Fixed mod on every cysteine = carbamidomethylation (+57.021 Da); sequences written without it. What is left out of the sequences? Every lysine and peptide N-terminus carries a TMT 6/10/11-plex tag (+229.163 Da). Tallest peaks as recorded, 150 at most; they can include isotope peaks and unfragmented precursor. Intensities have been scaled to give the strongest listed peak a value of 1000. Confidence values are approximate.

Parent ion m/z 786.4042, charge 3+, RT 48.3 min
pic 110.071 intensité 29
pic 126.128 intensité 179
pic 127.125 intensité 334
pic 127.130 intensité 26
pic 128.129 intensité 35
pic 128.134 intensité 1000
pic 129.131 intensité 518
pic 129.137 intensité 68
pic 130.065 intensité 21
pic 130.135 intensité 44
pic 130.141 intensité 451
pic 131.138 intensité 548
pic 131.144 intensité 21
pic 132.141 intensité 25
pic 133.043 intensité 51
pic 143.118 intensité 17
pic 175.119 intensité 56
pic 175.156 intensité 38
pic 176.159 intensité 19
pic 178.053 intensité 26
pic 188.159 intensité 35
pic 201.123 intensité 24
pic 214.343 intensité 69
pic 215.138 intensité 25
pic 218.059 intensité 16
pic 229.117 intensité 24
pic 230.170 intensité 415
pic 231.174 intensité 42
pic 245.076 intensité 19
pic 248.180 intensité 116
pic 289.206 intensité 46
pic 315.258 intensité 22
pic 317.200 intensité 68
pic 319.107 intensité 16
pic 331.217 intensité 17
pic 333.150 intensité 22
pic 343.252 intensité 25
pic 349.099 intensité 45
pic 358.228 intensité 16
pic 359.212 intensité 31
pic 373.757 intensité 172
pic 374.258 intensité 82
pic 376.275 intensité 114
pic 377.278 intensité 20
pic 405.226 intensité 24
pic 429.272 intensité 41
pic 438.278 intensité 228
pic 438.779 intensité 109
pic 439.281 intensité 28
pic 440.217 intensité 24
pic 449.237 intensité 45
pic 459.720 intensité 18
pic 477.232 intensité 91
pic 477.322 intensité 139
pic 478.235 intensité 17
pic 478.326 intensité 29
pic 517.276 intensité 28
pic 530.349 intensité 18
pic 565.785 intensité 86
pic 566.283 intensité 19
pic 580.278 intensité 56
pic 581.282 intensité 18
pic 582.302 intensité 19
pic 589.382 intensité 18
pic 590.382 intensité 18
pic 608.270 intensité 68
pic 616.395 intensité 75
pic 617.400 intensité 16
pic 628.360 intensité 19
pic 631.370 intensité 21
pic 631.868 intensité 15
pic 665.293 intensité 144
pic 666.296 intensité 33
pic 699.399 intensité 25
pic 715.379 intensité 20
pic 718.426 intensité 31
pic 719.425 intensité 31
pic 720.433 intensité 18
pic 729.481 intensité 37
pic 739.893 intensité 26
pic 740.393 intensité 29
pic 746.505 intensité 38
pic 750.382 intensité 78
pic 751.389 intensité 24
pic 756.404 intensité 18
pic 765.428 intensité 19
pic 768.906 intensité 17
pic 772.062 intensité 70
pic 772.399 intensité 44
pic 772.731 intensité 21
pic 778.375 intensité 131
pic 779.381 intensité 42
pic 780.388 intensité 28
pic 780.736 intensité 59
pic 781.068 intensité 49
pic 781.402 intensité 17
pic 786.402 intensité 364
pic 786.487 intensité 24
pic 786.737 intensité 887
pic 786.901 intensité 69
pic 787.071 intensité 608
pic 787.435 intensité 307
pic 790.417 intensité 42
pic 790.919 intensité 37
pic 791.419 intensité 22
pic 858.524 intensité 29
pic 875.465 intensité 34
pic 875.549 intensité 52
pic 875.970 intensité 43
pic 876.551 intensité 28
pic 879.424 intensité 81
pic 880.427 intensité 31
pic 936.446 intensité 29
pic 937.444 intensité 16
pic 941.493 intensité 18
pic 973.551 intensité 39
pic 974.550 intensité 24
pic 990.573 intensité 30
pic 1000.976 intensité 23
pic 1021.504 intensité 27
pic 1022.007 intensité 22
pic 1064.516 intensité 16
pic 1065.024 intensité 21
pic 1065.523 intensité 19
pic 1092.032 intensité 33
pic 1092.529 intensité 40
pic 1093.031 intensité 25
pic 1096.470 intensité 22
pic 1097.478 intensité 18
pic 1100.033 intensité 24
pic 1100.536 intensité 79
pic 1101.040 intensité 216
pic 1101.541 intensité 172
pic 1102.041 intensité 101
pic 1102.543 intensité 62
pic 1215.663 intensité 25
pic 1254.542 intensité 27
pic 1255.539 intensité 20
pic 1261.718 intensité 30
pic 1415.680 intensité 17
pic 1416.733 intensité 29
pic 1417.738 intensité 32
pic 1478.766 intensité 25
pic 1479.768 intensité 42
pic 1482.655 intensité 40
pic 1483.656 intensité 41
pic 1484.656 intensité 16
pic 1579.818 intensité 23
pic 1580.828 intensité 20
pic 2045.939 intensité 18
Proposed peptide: SCMGLTGCGTIDELRTK
Match probability: 99%
Intensity explained: 76%
Backbone bonds with an ion: 14 of 16
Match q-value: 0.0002
Precursor neutral mass: 2356.191 Da
Order not fixed by the main ion series: G9-T10, L14-R15
Annotation: 126.128 (reporter); 127.125 (reporter); 127.130 (reporter); 128.129 (reporter); 128.134 (reporter); 129.131 (reporter); 129.137 (reporter); 130.135 (reporter); 130.141 (reporter); 131.138 (reporter); 131.144 (reporter); 132.141 (reporter 13C); 133.043 (imm C(cam)); 201.123 (internal-ID-CO); 215.138 (internal-LT); 218.059 (internal-GC); 229.117 (internal-ID); 230.170 (intact tag); 231.174 (intact tag 13C); 245.076 (internal-DE); 289.206 (a1); 317.200 (b1); 319.107 (internal-TGC); 349.099 (internal-CMG); 373.757 (y4++); 374.258 (y4++ 13C); 376.275 (y1); 377.278 (y1 13C); 429.272 (y5-H2O++); 438.278 (y5++); 438.779 (y5++ 13C); 439.281 (y5++ 13C2); 449.237 (a2); 477.232 (b2); 477.322 (y2); 478.235 (b2 13C); 478.326 (y2 13C); 580.278 (a3); 581.282 (a3 13C); 608.270 (b3); 616.395 (y3-NH3); 617.400 (y3-NH3 13C); 631.370 (y9++); 631.868 (y9++ 13C); 665.293 (b4); 666.296 (b4 13C); 729.481 (y4-NH3); 739.893 (y11++); 740.393 (y11++ 13C); 746.505 (y4); 750.382 (a5); 751.389 (a5 13C); 778.375 (b5); 779.381 (b5 13C); 780.388 (b5 13C2); 786.402 (p+++); 786.737 (p+++ 13C); 787.071 (p+++ 13C2); 790.417 (y12++); 790.919 (y12++ 13C); 791.419 (y12++ 13C2); 858.524 (y5-NH3); 875.465 (y14++); 875.549 (y5); 875.970 (y14++ 13C); 876.551 (y5 13C); 879.424 (b6); 880.427 (b6 13C); 936.446 (b7); 937.444 (b7 13C); 973.551 (y6-NH3); 974.550 (y6-NH3 13C); 990.573 (y6); 1096.470 (b8); 1097.478 (b8 13C); 1254.542 (b10); 1255.539 (b10 13C); 1261.718 (y9); 1478.766 (y11); 1479.768 (y11 13C); 1482.655 (b12); 1483.656 (b12 13C); 1484.656 (b12 13C2); 1579.818 (y12); 1580.828 (y12 13C)

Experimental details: Proteins were proteolysed with trypsin.